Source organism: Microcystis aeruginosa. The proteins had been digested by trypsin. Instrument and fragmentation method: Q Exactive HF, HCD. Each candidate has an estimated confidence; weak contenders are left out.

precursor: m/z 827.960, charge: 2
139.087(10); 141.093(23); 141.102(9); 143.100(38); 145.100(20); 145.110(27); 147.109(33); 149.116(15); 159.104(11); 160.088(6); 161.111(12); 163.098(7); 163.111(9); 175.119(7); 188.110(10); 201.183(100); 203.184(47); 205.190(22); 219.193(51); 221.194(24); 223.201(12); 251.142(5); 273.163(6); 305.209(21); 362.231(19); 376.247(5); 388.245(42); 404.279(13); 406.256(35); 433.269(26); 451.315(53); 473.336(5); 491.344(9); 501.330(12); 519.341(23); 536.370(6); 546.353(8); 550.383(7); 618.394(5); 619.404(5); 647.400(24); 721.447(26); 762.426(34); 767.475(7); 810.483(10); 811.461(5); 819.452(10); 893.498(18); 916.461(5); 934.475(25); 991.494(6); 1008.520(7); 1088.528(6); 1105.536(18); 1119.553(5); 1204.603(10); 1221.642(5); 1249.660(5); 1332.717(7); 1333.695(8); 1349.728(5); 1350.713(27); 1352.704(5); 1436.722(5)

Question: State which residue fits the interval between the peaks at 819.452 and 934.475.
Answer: Difference 115.023, in line with asparagine (N) with deamidation (residue mass 115.027).

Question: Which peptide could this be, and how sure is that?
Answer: [iTRAQ8plex]-TLQDGN[Deamidated]GNVK[iTRAQ8plex] (0.99)

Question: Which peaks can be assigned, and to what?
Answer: 451.315 is y1 +K[iTRAQ8plex], 550.383 is y2 +V, 721.447 is y4 +GN, 893.498 is y6 +GN[Deamidated], 1008.520 is y7 +D, 1249.660 is y9 +LQ, 406.256 is b1 +[iTRAQ8plex]-T, 519.341 is b2 +L, 647.400 is b3 +Q, 762.426 is b4 +D, 819.452 is b5 +G, 934.475 is b6 +N[Deamidated], 991.494 is b7 +G, 1105.536 is b8 +N, 1204.603 is b9 +V, 1119.553 is y8-NH3, 501.330 is b2-H2O, 916.461 is b6-H2O, 491.344 is a2, 619.404 is a3, 305.209 is intact tag

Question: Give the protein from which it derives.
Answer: Chaperone protein DnaK (dnaK, B0JTZ6), residues 91 to 100.

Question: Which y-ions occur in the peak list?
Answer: y1, y2, y4, y6, y7 and y9.